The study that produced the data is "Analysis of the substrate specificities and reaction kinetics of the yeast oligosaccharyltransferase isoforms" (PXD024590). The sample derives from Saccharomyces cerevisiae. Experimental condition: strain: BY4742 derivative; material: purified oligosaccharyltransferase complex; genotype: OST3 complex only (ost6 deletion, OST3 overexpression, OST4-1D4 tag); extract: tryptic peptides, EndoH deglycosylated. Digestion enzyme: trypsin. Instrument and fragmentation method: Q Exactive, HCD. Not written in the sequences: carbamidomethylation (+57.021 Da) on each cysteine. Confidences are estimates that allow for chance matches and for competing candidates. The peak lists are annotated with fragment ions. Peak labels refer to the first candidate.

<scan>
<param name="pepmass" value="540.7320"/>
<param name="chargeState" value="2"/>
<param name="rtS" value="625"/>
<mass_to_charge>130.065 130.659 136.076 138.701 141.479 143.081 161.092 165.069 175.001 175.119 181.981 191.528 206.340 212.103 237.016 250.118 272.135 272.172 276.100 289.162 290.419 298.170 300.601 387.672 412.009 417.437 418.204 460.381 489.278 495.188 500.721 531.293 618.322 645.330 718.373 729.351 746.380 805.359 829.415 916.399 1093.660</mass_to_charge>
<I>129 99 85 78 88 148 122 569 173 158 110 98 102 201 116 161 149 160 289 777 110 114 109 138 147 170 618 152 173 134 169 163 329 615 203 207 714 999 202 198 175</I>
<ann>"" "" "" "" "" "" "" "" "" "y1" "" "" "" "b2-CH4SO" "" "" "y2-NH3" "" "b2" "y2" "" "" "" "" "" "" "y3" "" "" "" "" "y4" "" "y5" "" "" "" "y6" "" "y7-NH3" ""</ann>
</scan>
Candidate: M(ox)QCNLENR
Match confidence: 0.99
Mods: oxidation on M1; Monoisotopic mass: 1079.4488 Da; Error: +0.6 ppm; Matched intensity: 43%; Bonds covered: 6 of 7; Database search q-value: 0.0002; Protein's organism: Saccharomyces cerevisiae; Residues the ladder does not order: M1-Q2